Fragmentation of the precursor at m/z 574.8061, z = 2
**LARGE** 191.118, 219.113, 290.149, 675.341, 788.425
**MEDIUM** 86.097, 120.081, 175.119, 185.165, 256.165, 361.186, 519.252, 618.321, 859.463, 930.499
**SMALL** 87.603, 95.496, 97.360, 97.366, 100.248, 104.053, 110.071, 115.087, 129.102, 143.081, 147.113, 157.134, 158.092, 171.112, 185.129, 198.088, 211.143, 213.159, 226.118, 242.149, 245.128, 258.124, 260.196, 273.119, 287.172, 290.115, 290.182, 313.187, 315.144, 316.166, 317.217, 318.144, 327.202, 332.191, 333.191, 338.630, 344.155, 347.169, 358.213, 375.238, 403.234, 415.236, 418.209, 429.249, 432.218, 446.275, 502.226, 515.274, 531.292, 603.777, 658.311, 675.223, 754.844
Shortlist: {"AFAALGVSAADR": "99%"}
PTMs: none | Elemental formula: C50H81N15O16 | Calculated mass: 1147.5986 Da | Intensity explained: 86% | Bond coverage: 10 of 11 | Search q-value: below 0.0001 | From protein: Aminopyrimidine aminohydrolase (Pden_3673, A1B896) | Location: 91-102 | Taxon: Paracoccus denitrificans | Precursor neutral mass: 1147.598 Da
Identified fragments: 86.10 (imm L/I); 115.09 (int AA-CO); 120.08 (imm F); 143.08 (int AA); 157.13 (int AL-CO); 158.09 (y1-NH3); 171.11 (int LG); 175.12 (y1); 185.13 (int AL); 191.12 (a2); 219.11 (b2); 242.15 (int ALG); 256.17 (int AAL); 273.12 (y2-NH3); 290.15 (b3); 313.19 (int AALG); 333.19 (a4); 344.16 (y3-NH3); 361.19 (b4); 403.23 (int FAAL); 432.22 (y4); 502.23 (y5-NH3); 519.25 (y5); 531.29 (b6); 618.32 (y6); 658.31 (y7-NH3); 675.34 (y7); 788.43 (b9); 859.46 (b10); 930.50 (y10)

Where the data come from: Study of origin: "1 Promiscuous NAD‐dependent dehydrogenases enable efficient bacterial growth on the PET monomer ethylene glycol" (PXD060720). Sample source (organism): Paracoccus denitrificans SD1. The sample: material: cells. Digestion was done with trypsin. Spectra were recorded on Orbitrap Exploris 480 using HCD fragmentation.